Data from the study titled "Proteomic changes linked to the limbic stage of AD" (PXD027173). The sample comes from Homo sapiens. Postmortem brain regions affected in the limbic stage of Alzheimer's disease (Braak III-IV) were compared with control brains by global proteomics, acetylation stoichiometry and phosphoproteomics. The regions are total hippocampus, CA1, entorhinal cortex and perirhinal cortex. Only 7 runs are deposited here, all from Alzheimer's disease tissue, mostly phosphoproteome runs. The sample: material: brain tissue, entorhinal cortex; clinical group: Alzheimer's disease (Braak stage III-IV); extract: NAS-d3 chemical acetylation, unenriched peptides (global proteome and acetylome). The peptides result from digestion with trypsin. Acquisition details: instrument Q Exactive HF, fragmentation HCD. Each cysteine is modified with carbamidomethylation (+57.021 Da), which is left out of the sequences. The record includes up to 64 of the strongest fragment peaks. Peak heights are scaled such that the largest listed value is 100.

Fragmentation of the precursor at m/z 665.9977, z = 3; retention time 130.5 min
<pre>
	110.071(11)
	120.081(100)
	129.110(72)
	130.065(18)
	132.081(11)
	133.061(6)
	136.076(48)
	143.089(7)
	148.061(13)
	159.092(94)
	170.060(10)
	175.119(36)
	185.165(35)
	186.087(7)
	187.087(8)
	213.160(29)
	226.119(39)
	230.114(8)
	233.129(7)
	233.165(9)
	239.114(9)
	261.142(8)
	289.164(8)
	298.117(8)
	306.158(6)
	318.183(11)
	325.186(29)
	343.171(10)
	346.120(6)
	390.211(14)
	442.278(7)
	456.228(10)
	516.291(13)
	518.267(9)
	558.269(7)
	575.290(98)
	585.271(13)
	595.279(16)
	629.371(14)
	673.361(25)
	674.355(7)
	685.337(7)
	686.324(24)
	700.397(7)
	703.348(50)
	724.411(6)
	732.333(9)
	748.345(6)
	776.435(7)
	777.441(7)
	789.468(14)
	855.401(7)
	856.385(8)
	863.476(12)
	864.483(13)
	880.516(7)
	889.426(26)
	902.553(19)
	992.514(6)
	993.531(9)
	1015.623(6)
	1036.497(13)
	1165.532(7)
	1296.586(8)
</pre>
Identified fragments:
- 175.12: y1 +R
- 289.16: y2 +N
- 390.21: y3 +T
- 518.27: y4 +Q
- 575.29: y5 +G
- 703.35: y6 +Q
- 889.43: y7 +W
- 1036.50: y8 +F
- 1165.53: y9 +E
- 1296.59: y10 +M
- 595.28: y14(3+)
- 213.16: b2 +VL
- 700.40: b6
- 558.27: y5-17
- 685.34: y6-18
- 686.32: y6-17
- 343.17: y6-18(2+)
- 185.17: a2
- 186.09: QG internal
- 226.12: PQ internal
- 230.11: QT internal
- 325.19: PQV internal
- 456.23: PQVM internal
- 585.27: PQVME internal
- 120.08: immonium F
- 136.08: immonium Y
- 159.09: immonium W
Proposed peptides:
1. VLYPQVMEFWQGQTNR [99%]
Modified residues: none | Elemental formula: C91H134N24O25S | Theoretical neutral mass: 1994.9673 Da | Precursor error: +2.0 ppm | Taxon: Homo sapiens | Neutral mass: 1994.971 Da | Cleavage: one end was not made by the enzyme